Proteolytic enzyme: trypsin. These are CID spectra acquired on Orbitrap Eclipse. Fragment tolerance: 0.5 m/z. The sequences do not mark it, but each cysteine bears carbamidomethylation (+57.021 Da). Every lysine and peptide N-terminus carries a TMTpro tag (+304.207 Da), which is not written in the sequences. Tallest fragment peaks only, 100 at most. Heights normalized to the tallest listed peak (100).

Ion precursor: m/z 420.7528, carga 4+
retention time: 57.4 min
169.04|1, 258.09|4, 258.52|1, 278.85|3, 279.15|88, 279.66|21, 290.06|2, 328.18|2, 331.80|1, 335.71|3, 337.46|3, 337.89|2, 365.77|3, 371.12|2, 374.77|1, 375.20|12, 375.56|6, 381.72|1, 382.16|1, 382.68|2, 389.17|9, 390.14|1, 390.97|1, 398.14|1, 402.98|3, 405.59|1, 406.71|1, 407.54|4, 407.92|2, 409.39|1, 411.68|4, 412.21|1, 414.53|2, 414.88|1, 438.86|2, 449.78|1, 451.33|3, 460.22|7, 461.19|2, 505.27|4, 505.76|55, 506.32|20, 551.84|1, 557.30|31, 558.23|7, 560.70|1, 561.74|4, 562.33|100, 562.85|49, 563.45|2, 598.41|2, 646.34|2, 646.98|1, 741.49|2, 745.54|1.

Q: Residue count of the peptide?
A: Its length is 12 residues.

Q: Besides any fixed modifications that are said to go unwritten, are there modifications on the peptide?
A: None.

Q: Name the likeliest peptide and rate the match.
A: {"RHGELLLPAVDR": "99%"}

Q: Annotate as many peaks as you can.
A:
m/z 389.17: y3
m/z 460.22: y4
m/z 557.30: y5
m/z 279.15: y5^2
m/z 335.71: y6^2
m/z 505.76: b6^2
m/z 562.33: b7^2
m/z 375.20: b7^3
m/z 646.34: b9^2
m/z 390.14: y3 isotope
m/z 558.23: y5 isotope

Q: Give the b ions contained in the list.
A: b6, b7 and b9.

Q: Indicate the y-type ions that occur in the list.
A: y3, y4, y5 and y6.

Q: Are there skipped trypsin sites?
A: Missed cleavages: 1; C-terminal to R1.